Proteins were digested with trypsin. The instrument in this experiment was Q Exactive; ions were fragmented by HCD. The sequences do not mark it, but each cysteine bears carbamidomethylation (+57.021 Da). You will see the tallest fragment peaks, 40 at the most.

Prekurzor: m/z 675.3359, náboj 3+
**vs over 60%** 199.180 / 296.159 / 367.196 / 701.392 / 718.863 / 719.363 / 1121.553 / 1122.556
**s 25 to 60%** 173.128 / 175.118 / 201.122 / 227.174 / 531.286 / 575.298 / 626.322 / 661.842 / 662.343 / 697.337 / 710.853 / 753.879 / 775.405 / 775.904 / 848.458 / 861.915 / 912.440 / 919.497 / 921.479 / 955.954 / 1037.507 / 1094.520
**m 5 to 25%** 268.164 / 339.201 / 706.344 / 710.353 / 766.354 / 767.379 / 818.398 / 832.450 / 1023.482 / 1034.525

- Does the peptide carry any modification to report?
  Yes, it has oxidation on M12.

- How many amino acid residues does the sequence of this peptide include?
  19 amino acid residues.

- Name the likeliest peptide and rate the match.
    ISTSEIDALAAM[Oxidation]VSDSNKR - 99%

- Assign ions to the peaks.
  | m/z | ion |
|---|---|
| 173.128 | a2 |
| 175.118 | y1 |
| 201.122 | b2 |
| 697.337 | y13^2+ |
| 706.344 | y6 |
| 753.879 | y14^2+ |
| 818.398 | y15^2+ |
| 861.915 | y16^2+ |
| 912.440 | y17^2+ |
| 955.954 | y18^2+ |
| 1023.482 | y9 |
| 1094.520 | y10 |

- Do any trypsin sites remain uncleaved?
  The peptide has 1, after K18.